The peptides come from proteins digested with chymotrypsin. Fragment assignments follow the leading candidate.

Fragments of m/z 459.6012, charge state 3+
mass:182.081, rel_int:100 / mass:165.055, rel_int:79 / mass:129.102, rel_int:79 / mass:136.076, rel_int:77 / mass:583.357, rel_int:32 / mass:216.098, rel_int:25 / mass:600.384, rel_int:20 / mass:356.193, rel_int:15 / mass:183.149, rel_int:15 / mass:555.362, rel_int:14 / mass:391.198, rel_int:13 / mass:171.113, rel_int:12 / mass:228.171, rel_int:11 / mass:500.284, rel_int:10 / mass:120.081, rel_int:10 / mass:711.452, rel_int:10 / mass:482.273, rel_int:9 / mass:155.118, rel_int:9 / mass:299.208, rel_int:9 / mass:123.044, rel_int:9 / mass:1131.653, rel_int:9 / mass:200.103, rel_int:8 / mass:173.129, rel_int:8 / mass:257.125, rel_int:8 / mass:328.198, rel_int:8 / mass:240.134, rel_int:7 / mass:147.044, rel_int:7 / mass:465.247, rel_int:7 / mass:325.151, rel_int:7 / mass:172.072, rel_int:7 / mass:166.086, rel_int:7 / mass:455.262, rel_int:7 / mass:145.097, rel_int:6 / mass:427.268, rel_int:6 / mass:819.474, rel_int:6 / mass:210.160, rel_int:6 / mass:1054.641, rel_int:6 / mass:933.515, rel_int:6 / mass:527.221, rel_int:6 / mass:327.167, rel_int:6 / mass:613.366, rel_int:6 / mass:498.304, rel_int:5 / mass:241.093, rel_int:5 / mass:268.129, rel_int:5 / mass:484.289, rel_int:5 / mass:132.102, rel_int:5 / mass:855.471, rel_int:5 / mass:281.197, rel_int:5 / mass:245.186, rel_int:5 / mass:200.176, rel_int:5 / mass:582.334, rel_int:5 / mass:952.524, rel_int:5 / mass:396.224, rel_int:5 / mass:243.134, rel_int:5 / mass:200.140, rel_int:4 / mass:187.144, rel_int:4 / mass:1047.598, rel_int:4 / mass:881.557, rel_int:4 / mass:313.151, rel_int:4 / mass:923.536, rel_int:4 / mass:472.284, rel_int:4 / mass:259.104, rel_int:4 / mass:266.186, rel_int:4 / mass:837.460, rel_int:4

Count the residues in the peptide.
13 residues long.

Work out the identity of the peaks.
182.081 [y1] | 228.171 [b2] | 299.208 [b3] | 427.268 [b4] | 484.289 [b5] | 583.357 [b6] | 711.452 [b7] | 881.557 [b9] | 498.304 [b10(2+)] | 210.160 [b2-18] | 281.197 [b3-18] | 200.176 [a2] | 555.362 [a6] | 241.093 [internal GNS-18] | 257.125 [internal AQG] | 259.104 [internal GNS] | 356.193 [internal VAQG] | 136.076 [immonium Y]

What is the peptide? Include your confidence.
KVAQGVKIGNSLY
Match probability: 99%

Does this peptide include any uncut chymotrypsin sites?
Yes, 1; the enzyme did not cut after L12.

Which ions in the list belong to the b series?
b2, b3, b4, b5, b6, b7, b9 and b10.

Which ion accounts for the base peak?
The peak at m/z 182.081 is y1: the last residue (Y), charge 1+.

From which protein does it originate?
Probable phosphoglycerate kinase (pgk-1, P91427), residues 245 to 257.